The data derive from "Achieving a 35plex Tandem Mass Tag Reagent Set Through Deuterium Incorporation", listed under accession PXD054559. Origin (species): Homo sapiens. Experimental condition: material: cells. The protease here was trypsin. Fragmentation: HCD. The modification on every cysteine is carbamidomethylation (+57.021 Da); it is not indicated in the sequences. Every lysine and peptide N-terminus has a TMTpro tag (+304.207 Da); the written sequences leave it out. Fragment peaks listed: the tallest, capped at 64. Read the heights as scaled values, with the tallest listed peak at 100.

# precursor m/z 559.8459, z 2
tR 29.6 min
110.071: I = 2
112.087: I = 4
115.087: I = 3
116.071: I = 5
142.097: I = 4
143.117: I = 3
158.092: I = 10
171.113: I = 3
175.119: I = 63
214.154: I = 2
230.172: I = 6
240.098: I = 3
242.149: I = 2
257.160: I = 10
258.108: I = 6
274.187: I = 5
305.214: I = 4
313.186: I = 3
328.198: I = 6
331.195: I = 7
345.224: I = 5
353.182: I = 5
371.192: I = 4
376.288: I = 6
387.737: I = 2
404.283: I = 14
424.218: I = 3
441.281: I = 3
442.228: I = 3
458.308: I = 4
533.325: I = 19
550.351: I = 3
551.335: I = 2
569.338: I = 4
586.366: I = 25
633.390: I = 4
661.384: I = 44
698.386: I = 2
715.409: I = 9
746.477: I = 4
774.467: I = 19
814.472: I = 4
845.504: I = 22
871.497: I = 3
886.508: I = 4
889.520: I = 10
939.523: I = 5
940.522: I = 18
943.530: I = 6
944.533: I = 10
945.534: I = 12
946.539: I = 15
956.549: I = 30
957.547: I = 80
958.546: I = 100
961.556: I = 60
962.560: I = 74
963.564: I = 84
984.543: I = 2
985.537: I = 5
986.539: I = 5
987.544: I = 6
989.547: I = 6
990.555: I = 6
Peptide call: VEQLAVR
Match probability: 99%
Elemental formula: C43[13C]7H88N12[15N]2O14
Monoisotopic mass: 1117.6780 Da
Intensity explained: 33%
Bonds covered: 6 of 6
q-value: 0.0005
Protein match: E3 SUMO-protein ligase RanBP2 (RANBP2, P49792)
Location: 3017-3023
Observed mass: 1117.677 Da
Ions assigned: 175.119 y1, 274.187 y2, 345.224 y3, 458.308 y4, 586.366 y5, 715.409 y6, 404.283 b1, 533.325 b2, 661.384 b3, 774.467 b4, 845.504 b5, 158.092 y1-NH3, 257.160 y2-NH3, 328.198 y3-NH3, 441.281 y4-NH3, 569.338 y5-NH3, 698.386 y6-NH3, 376.288 a1, 633.390 a3, 746.477 a4, 551.335 p-NH3 2+, 313.186 int QLA, 353.182 int EQL-H2O, 371.192 int EQL, 442.228 int EQLA, 112.087 immonium R-NH3, 305.214 tag ion